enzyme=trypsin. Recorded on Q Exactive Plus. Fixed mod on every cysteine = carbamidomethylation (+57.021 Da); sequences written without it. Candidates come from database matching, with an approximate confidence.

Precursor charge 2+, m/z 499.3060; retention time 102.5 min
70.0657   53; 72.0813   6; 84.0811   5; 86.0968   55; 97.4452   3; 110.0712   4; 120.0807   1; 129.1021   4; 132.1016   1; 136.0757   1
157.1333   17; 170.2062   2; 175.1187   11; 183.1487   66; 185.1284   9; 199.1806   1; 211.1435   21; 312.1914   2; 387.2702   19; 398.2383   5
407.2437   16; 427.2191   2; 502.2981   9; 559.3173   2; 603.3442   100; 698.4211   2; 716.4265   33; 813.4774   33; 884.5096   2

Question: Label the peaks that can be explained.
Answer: y1 at 175.1187; y3 at 387.2702; y4 at 502.2981; y5 at 603.3442; y6 at 716.4265; y7 at 813.4774; y7^2+ at 407.2437; y8 at 884.5096; b2 at 185.1284; y6-H2O at 698.4211; y7-H2O^2+ at 398.2383; a2 at 157.1333; int PI-CO at 183.1487; int PI at 211.1435; int PIT at 312.1914; int PITD at 427.2191; imm P at 70.0657; imm V at 72.0813; imm L/I at 86.0968

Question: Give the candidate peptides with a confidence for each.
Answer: LAPITDLVR - very high

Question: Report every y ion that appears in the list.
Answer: y1, y3, y4, y5, y6, y7 and y8.